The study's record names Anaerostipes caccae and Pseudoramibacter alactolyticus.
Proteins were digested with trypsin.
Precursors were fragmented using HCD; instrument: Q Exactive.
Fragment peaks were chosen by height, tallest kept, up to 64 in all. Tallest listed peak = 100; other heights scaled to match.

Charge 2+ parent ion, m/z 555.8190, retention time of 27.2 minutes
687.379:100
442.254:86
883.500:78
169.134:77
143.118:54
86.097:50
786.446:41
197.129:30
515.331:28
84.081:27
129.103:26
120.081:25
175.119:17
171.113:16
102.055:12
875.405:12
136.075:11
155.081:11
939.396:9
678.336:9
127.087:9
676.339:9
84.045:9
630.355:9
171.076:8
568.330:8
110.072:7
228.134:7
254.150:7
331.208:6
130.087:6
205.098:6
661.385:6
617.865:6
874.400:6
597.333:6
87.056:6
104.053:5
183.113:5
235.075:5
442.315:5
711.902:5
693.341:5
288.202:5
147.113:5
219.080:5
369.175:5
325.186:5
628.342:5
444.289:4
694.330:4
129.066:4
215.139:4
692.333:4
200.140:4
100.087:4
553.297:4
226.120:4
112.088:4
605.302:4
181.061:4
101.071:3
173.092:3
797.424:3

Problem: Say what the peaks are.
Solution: 175.12 [y1 +R]; 331.21 [y3 +VG]; 444.29 [y4 +L]; 515.33 [y5 +A]; 630.36 [y6 +D]; 687.38 [y7 +G]; 786.45 [y8 +V]; 883.50 [y9 +P]; 442.25 [y9²⁺]; 129.07 [b2 +AG]; 228.13 [b3 +V]; 325.19 [b4 +P]; 101.07 [a2]; 200.14 [a3]; 169.13 [int VP-CO]; 197.13 [int VP]; 254.15 [int GVP]; 369.18 [int PVGD]; 553.30 [int PVGDAL]; 86.10 [imm. L/I]; 112.09 [imm. R-NH3]

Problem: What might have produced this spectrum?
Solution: AGVPVGDALVGR
Confidence: almost certain, 99%